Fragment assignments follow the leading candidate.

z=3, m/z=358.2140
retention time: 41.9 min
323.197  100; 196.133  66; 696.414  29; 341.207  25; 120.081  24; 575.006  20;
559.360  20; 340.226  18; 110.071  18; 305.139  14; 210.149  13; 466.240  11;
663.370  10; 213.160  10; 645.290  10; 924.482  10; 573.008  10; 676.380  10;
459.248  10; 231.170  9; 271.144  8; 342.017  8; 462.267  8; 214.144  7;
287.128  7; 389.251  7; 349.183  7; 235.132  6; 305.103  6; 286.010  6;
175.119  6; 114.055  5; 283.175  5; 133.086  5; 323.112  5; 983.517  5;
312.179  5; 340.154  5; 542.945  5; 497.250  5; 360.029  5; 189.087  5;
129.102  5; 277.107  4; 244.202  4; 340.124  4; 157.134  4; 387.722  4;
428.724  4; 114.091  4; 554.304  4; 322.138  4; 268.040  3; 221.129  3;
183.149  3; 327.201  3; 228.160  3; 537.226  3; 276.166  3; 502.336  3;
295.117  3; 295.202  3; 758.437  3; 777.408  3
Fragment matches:
175.119 y(1)
276.166 y(2)
389.251 y(3)
502.336 y(4)
559.360 y(5)
696.414 y(6)
497.250 b(4)-NH3
110.071 H immonium
120.081 F immonium
Assignment: KTFHGLLTR (near certain)
Chemical formula: C49H81N15O12; Monoisotopic mass: 1071.6189 Da; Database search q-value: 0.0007; From protein: Carabin (TBC1D10C, Q8IV04)

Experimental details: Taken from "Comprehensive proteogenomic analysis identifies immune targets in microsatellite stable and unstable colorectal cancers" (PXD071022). Organism of origin: Homo sapiens. Sample details: material: primary tumor tissue (sigmoid colon); clinical group: colon adenocarcinoma; extract: HLA class I peptides (W6/32 immunoprecipitation). Undigested sample; no protease applied. Instrument used: Orbitrap Ascend.